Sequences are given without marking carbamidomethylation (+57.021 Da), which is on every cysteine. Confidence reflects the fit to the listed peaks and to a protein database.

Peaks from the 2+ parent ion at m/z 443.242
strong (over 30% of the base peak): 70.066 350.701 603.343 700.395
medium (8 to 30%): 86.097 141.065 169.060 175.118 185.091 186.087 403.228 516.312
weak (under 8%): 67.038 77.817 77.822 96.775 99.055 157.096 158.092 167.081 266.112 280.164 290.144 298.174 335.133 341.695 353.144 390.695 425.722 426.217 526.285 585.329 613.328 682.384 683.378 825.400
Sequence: ANPSLLDR 99%
Chemical formula: C37H64N12O13; Calculated mass: 884.4716 Da; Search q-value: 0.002; Precursor neutral mass: 884.469 Da; Stretches of unproven order: A1-N2
Ion assignments: y1 = 175.118, y2 = 290.144, y3 = 403.228, y4 = 516.312, y5 = 603.343, y6 = 700.395, y6++ = 350.701, b2 = 186.087, y5-H2O = 585.329, y6-H2O = 682.384, y6-H2O++ = 341.695, b2-NH3 = 169.060, b3-NH3 = 266.112, b4-NH3 = 353.144, a2 = 158.092, int(PS-CO) = 157.096, int(PS-H2O) = 167.081, int(PS) = 185.091, int(PSL-H2O) = 280.164, int(PSL) = 298.174, int(PSLLD) = 526.285, imm P = 70.066, imm L/I = 86.097

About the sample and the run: The study examines how naturally resistant marine Synechococcus cyanobacteria resist infection by specialist and generalist cyanophages, and whether resistance acts outside the cell (blocking entry) or inside it (arrest during infection). Proteomics was run on cyanobacterial cultures infected with cyanophages, plus an uninfected culture. Conditions of this sample: organism: Synechococcus; treatment: cyanophage infection. The digest was prepared with trypsin. Acquired on Q Exactive with HCD.